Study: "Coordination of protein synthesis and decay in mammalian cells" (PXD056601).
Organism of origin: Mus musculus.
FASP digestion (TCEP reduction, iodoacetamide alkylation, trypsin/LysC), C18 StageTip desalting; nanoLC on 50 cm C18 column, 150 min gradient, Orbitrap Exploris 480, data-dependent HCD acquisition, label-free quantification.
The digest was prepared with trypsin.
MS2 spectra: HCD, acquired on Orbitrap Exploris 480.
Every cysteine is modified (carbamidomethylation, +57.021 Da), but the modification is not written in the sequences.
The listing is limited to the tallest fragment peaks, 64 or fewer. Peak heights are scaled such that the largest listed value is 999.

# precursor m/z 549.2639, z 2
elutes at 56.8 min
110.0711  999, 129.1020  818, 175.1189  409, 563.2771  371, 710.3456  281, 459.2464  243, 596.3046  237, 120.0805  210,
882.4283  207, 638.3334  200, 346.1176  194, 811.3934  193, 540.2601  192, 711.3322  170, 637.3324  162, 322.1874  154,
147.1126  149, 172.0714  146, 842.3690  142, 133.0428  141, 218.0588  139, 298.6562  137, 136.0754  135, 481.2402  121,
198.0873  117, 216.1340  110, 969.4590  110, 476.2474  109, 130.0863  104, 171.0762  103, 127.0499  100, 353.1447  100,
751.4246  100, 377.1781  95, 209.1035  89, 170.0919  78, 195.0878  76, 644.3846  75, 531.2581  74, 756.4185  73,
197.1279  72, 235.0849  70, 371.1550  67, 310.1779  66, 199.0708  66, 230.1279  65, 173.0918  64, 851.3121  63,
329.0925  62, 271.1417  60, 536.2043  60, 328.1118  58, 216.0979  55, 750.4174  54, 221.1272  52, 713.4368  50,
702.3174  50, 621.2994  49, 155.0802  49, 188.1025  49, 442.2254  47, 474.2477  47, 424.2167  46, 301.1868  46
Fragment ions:
175.1189,y1
377.1781,y3
476.2474,y4
563.2771,y5
710.3456,y6
811.3934,y7
882.4283,y8
969.4590,y9
216.0979,b2
198.0873,b2-H2O
199.0708,b2-NH3
371.1550,b4-NH3
188.1025,a2
540.2601,p-H2O++
120.0805,immonium F
Suggested sequence: QSATFSVSDR (99%)
Mods: none | Chemical formula: C45H72N14O18 | Precursor error: -1.5 ppm | Share of listed intensity explained: 28% | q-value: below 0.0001 | Protein's organism: Mus musculus | Neutral mass: 1096.513 Da